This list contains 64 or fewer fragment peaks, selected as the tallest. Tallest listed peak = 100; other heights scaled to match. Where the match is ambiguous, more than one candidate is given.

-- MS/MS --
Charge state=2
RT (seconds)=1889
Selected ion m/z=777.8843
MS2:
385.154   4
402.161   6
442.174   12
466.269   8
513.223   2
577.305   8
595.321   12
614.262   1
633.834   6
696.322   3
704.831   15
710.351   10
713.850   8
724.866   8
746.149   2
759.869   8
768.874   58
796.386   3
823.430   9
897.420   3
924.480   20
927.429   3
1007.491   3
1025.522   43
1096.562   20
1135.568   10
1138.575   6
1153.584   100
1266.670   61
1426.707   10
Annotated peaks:
mz,ion
385.154,b_3-NH3
442.174,b_4-NH3
466.269,y_3
513.223,b_5-NH3
577.305,y_10^2
595.321,y_4
614.262,b_6-NH3
633.834,y_11^2
696.322,b_12-NH3^2
704.831,b_12^2
710.351,y_5
713.850,y_12^2
768.874,prec-H2O^2
823.430,y_6
924.480,y_7
1025.522,y_8
1096.562,y_9
1135.568,y_10-H2O
1153.584,y_10
1266.670,y_11
1426.707,y_12
Candidates, best first:
  QC[Carbamidomethyl]IGATTLDEYRK [0.50]
  QC[Carbamidomethyl]IGATTIDEYRK [0.50]
Leucine and isoleucine cannot be told apart here.
Neutral mass: 1553.754 Da

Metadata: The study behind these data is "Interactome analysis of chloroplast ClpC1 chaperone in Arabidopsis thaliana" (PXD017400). Organism of origin: Arabidopsis thaliana. Sample details: material: rosette leaf, StrepTactin affinity eluate. The digest was prepared with trypsin. Data acquired on Q Exactive.